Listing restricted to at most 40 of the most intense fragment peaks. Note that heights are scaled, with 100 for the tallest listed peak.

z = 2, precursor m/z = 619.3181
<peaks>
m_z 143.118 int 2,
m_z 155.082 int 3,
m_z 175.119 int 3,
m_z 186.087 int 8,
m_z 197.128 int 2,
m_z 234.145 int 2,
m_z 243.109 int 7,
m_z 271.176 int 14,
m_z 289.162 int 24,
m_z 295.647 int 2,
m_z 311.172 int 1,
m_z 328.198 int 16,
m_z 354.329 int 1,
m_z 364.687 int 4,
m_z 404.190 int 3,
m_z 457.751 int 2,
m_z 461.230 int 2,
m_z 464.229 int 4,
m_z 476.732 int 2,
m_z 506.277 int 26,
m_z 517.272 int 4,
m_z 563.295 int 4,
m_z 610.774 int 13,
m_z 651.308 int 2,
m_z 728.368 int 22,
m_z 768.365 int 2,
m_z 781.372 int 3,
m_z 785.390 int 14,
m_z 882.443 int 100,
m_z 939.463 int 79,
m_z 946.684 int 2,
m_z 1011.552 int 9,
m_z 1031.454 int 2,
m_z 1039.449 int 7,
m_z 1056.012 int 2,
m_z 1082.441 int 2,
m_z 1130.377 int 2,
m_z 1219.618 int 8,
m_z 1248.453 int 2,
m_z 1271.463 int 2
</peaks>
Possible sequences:
1. AGGLGPGPNLDNR (confident)
PTMs: none; Formula: C51H84N18O18; Precursor error: +0.4 ppm; Matched intensity: 65%; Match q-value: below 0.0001; Source protein: Decreased expression in renal and prostate cancer protein (Derpc, P0CG14); Taxon: Mus musculus
Fragment assignments:
<peaks>
m_z 143.118 int 2 ion none,
m_z 155.082 int 3 ion int. GP,
m_z 175.119 int 3 ion y1,
m_z 186.087 int 8 ion b3,
m_z 197.128 int 2 ion none,
m_z 234.145 int 2 ion none,
m_z 243.109 int 7 ion none,
m_z 271.176 int 14 ion none,
m_z 289.162 int 24 ion y2,
m_z 295.647 int 2 ion none,
m_z 311.172 int 1 ion none,
m_z 328.198 int 16 ion none,
m_z 354.329 int 1 ion none,
m_z 364.687 int 4 ion y6 2+,
m_z 404.190 int 3 ion y3,
m_z 457.751 int 2 ion none,
m_z 461.230 int 2 ion y9-H2O 2+,
m_z 464.229 int 4 ion none,
m_z 476.732 int 2 ion none,
m_z 506.277 int 26 ion none,
m_z 517.272 int 4 ion y4,
m_z 563.295 int 4 ion none,
m_z 610.774 int 13 ion none,
m_z 651.308 int 2 ion none,
m_z 728.368 int 22 ion y6,
m_z 768.365 int 2 ion y7-NH3,
m_z 781.372 int 3 ion none,
m_z 785.390 int 14 ion y7,
m_z 882.443 int 100 ion y8,
m_z 939.463 int 79 ion y9,
m_z 946.684 int 2 ion none,
m_z 1011.552 int 9 ion none,
m_z 1031.454 int 2 ion none,
m_z 1039.449 int 7 ion none,
m_z 1056.012 int 2 ion none,
m_z 1082.441 int 2 ion none,
m_z 1130.377 int 2 ion none,
m_z 1219.618 int 8 ion none,
m_z 1248.453 int 2 ion none,
m_z 1271.463 int 2 ion none
</peaks>

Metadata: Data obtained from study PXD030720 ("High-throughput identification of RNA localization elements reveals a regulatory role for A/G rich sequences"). Derived from Mus musculus. Sample details: material: RNA pull-down eluate from differentiated neuronal cell lysate; extract: desthiobiotinylated RNA affinity purification. Protein cleavage by trypsin. Instrument used: Q Exactive HF. The peak lists were processed by MaxQuant, which moves fragments of known charge to their 1+ m/z.